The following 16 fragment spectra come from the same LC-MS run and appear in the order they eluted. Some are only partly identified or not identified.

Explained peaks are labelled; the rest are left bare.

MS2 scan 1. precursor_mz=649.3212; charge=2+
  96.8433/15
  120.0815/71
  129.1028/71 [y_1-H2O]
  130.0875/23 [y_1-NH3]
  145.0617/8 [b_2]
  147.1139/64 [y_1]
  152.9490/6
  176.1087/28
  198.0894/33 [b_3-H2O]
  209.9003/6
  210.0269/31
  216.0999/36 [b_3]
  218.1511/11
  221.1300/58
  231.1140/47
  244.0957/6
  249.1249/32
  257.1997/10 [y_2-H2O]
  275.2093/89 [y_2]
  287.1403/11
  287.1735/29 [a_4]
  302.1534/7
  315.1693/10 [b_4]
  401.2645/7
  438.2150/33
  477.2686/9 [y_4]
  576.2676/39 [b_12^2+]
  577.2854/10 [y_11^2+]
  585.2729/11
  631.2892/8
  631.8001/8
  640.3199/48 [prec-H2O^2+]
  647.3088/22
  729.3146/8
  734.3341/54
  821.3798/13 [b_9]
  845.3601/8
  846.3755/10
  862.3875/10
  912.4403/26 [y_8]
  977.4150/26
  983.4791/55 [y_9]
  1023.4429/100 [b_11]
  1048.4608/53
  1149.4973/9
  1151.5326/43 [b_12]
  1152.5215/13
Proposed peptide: GSAVAALNDSDKK + a sodium ion in place of a proton (+21.982 Da) (site open)
ID confidence: 90%

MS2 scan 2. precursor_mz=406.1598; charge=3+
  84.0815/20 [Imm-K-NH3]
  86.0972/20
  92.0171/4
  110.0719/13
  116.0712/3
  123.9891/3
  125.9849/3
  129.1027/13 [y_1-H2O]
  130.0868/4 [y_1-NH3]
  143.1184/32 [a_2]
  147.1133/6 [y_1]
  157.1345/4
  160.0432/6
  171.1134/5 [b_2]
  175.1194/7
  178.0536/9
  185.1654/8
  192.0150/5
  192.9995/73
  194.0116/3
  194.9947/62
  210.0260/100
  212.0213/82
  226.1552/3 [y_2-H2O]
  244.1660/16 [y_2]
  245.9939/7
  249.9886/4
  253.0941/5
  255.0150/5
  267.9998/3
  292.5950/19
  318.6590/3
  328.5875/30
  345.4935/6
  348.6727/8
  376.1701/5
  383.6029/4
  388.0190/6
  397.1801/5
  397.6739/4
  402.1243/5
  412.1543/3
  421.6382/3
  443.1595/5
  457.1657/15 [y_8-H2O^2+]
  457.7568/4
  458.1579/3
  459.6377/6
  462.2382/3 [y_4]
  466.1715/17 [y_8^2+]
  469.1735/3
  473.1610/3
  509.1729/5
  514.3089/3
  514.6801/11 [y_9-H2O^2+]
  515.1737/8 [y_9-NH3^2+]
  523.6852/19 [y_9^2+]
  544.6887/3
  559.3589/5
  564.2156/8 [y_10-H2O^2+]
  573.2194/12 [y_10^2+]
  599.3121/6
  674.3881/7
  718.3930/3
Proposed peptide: AVDC(cam)GDVSMPK with a calcium ion in place of two protons (+37.947 Da) (unlocalised)
ID confidence: 90%

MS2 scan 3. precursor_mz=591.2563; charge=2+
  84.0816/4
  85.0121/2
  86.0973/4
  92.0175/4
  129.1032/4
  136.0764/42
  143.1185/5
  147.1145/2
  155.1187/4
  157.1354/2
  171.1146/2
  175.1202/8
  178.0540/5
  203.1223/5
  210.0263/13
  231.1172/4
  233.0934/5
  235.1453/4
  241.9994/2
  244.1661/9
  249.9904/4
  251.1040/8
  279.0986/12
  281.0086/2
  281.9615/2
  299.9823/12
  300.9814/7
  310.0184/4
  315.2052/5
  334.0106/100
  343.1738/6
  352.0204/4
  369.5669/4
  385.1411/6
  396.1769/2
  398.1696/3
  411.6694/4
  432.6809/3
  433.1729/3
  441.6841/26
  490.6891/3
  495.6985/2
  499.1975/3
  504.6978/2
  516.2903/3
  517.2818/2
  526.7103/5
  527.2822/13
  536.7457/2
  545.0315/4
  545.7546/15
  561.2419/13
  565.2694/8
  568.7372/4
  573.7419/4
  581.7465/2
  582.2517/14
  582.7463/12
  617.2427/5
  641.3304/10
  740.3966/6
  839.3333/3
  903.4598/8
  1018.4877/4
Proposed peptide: not identified

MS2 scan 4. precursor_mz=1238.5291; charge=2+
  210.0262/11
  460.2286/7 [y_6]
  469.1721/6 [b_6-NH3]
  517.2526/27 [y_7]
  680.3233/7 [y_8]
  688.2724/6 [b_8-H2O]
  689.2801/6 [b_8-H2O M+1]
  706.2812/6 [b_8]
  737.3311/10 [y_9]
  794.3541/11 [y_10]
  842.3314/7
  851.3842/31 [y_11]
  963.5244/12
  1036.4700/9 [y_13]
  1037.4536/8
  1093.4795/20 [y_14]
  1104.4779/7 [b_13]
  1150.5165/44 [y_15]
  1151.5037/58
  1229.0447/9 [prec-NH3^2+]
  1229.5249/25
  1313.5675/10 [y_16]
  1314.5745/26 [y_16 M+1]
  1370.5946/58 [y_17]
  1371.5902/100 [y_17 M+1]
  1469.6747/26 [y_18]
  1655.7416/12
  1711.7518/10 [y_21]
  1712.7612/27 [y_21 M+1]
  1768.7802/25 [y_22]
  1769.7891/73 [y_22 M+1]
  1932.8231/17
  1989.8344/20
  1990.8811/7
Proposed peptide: GQGGDAGYGGGQVGYGGGQGGGYGGGGGGR with an M+2 precursor
ID confidence: 90%
Modified residues: none
Calculated monoisotopic mass: 2473.0391 Da
Bond coverage: 14 of 29

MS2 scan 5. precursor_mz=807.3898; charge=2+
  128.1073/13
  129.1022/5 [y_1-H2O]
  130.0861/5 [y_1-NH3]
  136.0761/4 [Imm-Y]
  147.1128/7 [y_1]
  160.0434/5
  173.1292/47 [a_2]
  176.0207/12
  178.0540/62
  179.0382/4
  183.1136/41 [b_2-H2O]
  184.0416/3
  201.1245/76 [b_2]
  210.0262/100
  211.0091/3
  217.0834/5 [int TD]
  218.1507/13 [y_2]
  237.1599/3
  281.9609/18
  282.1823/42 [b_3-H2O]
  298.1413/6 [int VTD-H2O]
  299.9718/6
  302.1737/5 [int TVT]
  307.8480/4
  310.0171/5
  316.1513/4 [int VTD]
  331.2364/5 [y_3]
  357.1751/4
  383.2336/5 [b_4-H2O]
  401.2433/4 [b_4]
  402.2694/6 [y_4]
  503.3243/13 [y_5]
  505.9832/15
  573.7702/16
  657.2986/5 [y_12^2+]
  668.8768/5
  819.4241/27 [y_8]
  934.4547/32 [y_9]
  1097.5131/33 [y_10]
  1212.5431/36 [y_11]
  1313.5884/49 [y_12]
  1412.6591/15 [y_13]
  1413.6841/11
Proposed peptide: VTVTDYDSNDTALAK with an M+1 precursor
ID confidence: 99%
Modified residues: none
Calculated monoisotopic mass: 1611.7628 Da
Bond coverage: 11 of 14

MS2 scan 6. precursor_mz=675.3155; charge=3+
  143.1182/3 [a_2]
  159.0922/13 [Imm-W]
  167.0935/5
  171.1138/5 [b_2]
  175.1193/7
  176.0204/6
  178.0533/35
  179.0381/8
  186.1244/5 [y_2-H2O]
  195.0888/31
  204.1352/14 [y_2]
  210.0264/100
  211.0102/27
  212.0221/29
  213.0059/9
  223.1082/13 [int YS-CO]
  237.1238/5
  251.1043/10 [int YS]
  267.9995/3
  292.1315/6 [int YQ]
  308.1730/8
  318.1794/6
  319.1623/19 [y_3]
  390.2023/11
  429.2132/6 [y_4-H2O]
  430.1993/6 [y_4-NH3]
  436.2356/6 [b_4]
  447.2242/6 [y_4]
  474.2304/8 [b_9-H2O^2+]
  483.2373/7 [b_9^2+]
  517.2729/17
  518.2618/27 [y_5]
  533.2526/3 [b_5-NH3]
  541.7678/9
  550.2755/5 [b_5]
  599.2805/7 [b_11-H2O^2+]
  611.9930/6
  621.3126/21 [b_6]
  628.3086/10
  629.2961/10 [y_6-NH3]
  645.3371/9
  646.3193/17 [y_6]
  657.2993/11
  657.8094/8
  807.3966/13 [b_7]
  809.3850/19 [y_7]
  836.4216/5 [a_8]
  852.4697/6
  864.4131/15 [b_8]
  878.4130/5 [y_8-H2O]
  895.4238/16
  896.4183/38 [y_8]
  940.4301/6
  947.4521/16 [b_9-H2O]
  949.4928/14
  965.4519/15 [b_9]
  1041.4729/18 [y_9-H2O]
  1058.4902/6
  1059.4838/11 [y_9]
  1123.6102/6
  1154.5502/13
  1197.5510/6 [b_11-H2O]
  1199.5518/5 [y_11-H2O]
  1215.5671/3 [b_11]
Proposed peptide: IGQHNAWGTYSYQAQN(deam)GK
ID confidence: 98%
Modified residues: deamidation on N16
Calculated monoisotopic mass: 2022.9184 Da
Mass error: +3.1 ppm
Bond coverage: 14 of 17

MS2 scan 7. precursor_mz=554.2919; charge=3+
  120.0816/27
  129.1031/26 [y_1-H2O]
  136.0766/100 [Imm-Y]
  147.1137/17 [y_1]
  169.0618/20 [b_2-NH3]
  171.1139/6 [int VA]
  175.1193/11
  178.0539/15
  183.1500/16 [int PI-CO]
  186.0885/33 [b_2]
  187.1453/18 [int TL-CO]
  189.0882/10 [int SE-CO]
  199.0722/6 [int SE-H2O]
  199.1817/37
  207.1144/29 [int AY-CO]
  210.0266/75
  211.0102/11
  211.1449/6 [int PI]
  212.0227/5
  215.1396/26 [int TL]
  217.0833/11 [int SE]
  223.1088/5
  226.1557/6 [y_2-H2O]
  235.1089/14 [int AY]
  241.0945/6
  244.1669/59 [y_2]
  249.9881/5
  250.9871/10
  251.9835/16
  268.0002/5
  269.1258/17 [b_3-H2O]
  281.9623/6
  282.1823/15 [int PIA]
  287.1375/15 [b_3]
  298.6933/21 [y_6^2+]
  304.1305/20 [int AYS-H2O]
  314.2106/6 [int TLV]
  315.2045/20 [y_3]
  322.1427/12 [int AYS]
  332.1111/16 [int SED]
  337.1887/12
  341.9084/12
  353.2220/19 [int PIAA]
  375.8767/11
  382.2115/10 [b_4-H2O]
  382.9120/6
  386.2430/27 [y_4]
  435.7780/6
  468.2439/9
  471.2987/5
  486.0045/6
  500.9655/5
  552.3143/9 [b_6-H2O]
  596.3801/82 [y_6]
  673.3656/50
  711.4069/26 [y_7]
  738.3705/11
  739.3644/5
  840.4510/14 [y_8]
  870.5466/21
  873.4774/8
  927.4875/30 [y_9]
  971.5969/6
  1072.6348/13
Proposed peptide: GQTLVAYSEDPIAAPK with an M+1 precursor
ID confidence: 99%
Modified residues: none
Calculated monoisotopic mass: 1658.8516 Da
Bond coverage: 10 of 15

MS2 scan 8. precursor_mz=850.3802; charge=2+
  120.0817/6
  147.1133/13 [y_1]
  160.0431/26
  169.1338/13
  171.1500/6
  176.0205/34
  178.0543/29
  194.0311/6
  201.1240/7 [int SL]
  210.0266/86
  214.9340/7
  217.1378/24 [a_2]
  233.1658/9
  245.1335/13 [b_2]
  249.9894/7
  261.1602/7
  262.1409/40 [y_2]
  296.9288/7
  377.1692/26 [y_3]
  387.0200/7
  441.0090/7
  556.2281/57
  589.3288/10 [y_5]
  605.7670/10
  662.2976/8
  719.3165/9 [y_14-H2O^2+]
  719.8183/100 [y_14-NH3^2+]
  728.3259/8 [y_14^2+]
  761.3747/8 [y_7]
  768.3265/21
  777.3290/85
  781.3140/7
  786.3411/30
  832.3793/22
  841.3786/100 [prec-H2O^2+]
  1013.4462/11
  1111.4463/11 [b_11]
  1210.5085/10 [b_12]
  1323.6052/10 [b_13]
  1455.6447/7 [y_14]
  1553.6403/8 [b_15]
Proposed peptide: LMASLAAQDGDVIDDK plus a calcium ion in place of two protons (+37.947 Da), site not determined
ID confidence: 40%

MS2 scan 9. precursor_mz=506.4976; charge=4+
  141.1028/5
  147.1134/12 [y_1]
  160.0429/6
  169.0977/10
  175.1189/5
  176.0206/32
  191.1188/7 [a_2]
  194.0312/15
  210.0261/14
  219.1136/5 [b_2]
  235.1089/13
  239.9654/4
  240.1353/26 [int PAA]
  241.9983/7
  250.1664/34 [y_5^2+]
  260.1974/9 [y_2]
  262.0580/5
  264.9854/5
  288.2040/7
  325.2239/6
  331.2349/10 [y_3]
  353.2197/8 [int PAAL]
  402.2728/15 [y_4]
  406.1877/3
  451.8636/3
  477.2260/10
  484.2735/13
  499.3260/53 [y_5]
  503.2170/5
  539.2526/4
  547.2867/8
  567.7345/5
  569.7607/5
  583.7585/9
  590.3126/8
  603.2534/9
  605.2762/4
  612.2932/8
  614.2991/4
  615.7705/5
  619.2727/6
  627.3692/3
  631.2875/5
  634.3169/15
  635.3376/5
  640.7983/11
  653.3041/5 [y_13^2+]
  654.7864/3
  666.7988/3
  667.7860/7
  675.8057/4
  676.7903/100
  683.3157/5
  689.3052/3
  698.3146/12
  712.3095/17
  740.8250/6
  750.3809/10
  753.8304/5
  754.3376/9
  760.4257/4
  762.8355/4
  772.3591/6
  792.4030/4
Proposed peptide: FAELGTVPSPEADATPAALK with a calcium ion in place of two protons (+37.947 Da); the site is not settled
ID confidence: 40%

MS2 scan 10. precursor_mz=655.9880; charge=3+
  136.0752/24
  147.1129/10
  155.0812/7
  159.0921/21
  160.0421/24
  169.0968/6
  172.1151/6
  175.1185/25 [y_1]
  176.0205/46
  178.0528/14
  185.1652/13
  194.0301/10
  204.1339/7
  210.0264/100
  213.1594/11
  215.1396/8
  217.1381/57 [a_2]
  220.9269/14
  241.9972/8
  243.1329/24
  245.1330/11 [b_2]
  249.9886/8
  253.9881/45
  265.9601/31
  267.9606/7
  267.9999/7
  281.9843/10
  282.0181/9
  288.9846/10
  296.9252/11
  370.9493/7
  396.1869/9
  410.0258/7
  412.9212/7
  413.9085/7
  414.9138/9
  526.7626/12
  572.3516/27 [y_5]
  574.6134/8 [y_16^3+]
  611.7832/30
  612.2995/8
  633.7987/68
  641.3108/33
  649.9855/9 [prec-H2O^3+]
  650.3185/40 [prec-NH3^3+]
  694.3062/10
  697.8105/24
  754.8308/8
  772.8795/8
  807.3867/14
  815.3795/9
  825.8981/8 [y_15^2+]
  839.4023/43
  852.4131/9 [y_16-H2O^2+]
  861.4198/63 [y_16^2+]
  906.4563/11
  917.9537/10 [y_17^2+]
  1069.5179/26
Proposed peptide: MLAGQQTAQQALDNIVAR with a calcium ion in place of two protons (+37.947 Da); the site is not settled
ID confidence: 35%

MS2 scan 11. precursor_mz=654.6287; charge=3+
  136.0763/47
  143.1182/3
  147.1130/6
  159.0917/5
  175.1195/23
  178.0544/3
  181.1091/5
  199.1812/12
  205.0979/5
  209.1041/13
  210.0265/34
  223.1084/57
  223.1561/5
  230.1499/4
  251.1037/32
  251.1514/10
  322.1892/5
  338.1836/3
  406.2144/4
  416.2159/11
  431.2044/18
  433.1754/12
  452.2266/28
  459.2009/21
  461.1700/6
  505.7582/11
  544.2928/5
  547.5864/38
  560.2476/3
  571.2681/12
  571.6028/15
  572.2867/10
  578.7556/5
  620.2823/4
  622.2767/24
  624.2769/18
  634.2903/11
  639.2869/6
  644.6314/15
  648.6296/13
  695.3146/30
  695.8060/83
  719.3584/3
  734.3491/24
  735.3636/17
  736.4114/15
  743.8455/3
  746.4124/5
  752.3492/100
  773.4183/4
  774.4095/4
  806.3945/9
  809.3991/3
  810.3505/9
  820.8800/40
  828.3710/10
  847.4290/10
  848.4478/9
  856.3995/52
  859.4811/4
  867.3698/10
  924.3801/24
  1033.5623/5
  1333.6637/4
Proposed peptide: no reliable match

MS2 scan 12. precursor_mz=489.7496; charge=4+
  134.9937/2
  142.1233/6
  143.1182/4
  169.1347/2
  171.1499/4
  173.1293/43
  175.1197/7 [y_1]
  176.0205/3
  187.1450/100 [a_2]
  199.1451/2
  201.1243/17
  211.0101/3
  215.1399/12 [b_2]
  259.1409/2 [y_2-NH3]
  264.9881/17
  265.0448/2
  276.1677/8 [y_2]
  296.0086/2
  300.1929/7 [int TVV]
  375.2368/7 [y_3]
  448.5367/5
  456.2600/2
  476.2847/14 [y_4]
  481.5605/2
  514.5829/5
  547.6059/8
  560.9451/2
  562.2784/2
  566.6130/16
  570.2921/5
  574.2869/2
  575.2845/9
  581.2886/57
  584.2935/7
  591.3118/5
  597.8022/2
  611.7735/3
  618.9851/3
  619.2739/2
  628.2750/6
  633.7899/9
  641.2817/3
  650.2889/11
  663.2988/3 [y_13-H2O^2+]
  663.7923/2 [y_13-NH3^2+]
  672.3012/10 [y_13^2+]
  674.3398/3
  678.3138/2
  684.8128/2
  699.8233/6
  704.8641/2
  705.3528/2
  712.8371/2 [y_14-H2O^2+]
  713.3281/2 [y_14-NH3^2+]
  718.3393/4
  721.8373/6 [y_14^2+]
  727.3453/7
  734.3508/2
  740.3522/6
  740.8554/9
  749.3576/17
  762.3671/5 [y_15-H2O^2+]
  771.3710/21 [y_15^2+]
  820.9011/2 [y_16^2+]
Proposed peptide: TITVVVPFSAGGPTDTVTR plus a calcium ion in place of two protons (+37.947 Da), site not determined
ID confidence: 90%

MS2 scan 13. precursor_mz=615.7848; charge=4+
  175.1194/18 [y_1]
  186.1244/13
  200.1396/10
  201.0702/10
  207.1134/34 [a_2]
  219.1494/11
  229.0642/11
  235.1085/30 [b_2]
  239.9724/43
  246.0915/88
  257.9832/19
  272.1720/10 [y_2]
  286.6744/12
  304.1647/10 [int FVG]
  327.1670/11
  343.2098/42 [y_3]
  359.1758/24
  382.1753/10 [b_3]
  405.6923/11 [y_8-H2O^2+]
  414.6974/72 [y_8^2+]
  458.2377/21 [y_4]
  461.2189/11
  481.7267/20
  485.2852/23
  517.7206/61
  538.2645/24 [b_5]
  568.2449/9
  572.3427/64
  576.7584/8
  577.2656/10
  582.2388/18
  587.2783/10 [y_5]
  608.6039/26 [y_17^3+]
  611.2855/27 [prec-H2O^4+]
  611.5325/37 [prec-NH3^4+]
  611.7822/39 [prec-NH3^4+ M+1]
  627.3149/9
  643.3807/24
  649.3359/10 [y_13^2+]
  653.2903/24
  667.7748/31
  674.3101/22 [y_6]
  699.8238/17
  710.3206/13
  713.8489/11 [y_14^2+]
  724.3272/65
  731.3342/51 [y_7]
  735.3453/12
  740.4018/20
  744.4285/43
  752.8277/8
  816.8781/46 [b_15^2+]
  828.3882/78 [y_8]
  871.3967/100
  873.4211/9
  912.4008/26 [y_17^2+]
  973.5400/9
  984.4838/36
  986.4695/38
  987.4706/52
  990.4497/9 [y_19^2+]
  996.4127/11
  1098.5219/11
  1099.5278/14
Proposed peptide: YAFVGVPFDEGNIGKPGSEDAPR + a calcium ion in place of two protons (+37.947 Da) (site open)
ID confidence: 90%

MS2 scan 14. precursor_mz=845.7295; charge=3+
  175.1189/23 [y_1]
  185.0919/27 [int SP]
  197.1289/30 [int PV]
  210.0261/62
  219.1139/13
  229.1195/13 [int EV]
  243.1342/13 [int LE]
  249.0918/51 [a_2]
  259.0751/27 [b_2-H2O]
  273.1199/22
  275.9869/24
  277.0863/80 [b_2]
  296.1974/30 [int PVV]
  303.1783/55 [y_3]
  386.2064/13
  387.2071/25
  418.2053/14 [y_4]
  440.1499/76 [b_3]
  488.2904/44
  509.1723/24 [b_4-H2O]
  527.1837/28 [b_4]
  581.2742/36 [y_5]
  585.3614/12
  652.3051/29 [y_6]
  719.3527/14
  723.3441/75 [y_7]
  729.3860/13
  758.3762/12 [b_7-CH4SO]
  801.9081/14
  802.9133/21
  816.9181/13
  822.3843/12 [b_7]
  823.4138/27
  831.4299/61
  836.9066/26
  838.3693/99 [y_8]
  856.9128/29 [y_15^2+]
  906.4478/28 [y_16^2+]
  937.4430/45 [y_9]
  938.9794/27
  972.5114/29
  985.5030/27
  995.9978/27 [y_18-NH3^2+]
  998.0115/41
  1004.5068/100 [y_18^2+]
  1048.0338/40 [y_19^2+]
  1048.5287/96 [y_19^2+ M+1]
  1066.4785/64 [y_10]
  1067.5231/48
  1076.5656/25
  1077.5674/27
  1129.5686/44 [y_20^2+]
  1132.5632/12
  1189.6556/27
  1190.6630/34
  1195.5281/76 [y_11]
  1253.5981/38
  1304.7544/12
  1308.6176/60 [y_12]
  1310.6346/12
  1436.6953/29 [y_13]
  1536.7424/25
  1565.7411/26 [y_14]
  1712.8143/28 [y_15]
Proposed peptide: M(ox)EYSPVVFEKLEEVDAAYDAGR with an M+1 precursor
ID confidence: 99%
Modified residues: oxidation on M1
Calculated monoisotopic mass: 2533.1683 Da
Bond coverage: 18 of 21

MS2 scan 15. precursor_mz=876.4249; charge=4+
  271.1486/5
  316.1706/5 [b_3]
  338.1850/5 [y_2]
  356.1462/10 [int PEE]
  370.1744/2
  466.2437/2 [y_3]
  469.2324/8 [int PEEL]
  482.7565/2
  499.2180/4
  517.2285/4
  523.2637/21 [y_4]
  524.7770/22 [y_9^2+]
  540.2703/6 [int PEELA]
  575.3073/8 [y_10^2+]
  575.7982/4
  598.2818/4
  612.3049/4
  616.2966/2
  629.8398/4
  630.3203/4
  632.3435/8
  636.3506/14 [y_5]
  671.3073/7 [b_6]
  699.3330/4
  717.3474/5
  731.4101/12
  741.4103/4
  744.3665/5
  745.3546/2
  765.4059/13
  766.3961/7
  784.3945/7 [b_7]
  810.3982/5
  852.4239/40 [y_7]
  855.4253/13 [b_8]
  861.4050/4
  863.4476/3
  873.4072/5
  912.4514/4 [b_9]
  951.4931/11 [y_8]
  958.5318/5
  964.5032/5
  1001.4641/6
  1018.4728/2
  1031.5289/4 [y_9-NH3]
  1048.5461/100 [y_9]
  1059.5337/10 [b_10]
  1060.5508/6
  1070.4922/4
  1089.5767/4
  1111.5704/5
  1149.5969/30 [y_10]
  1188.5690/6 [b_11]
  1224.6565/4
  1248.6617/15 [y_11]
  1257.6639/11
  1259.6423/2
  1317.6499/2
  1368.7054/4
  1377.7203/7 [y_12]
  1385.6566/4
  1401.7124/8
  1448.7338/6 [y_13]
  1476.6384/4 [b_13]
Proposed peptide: AIMPEELAGFEQC(cam)FLSGTAAEVTPVSEIGQYR with an M+2 precursor
ID confidence: 99%
Modified residues: carbamidomethylation on C13
Calculated monoisotopic mass: 3499.6640 Da
Bond coverage: 19 of 31

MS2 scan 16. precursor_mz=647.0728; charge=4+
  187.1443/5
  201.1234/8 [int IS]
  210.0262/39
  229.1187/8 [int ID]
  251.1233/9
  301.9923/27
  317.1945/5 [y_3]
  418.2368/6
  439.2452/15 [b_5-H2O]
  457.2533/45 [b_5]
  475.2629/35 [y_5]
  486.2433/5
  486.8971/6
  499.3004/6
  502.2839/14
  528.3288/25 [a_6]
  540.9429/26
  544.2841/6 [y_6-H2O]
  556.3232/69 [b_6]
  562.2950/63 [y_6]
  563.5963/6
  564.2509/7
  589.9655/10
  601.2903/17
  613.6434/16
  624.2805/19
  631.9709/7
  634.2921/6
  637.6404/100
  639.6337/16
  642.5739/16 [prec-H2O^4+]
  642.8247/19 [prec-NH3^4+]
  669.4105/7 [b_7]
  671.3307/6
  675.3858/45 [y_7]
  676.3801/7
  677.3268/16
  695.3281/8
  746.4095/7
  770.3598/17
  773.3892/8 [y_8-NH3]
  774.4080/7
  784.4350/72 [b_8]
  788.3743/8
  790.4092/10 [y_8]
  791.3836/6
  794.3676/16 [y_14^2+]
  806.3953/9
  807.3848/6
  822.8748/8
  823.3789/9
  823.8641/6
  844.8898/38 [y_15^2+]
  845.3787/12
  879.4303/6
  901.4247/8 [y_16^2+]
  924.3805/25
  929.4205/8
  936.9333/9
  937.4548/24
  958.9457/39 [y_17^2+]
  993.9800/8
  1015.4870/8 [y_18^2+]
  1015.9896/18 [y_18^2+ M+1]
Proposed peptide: RGGVSVIDLTELC(cam)PIFDISGTAAR + a calcium ion in place of two protons (+37.947 Da) (site open)
ID confidence: 90%

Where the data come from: Protease: trypsin. The instrument used was Q Exactive.